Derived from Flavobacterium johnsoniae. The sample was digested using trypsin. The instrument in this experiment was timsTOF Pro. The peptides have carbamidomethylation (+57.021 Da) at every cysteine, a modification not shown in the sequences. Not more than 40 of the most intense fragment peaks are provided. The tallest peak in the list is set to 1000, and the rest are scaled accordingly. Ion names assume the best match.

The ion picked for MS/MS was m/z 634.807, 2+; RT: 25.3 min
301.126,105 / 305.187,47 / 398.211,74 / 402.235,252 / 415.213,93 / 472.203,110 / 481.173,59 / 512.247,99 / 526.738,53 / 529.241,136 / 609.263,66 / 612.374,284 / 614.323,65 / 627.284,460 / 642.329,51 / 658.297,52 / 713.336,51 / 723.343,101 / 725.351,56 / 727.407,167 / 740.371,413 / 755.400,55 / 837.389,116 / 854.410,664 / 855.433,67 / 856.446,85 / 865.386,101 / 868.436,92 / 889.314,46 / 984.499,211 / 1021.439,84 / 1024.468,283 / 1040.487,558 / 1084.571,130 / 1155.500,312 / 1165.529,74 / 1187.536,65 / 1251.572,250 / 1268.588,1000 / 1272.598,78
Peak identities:
y3	398.211
y5	627.284
y6	740.371
y7	854.410
y8	1040.487
y9	1155.500
b4	529.241
b5	642.329
y5-H2O	609.263
y6-NH3	723.343
y7-NH3	837.389
Top candidate: IDWNINDNHK
Reliability: secure, 99%
Bonds covered: 6 of 9
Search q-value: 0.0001
Species: Flavobacterium johnsoniae